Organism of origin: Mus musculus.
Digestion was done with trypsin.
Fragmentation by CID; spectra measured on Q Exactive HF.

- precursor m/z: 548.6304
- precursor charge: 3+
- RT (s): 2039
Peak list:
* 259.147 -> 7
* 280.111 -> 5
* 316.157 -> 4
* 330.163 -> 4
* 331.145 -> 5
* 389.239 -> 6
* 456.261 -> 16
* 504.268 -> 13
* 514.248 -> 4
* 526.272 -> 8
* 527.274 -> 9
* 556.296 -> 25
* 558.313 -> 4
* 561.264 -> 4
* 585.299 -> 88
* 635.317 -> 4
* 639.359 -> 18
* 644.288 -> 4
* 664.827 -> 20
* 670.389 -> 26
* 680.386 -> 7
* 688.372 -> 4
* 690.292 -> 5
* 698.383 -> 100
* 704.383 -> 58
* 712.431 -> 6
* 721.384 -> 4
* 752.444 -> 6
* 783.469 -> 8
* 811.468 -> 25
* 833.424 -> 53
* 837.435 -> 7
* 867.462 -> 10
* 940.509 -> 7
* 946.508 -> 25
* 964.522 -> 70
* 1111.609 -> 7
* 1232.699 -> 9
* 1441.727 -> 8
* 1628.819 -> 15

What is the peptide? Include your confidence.
RAVEELLESLDLEK
Probability correct: 0.99

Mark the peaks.
330.163: int(LES), 389.239: y3, 456.261: b4, 504.268: y4, 585.299: b5, 670.389: a6, 698.383: b6, 704.383: y6, 783.469: a7, 811.468: b7, 833.424: y7, 940.509: b8, 946.508: y8

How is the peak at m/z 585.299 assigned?
m/z 585.299 represents b5, namely the first 5 residues (RAVEE), charge 1+.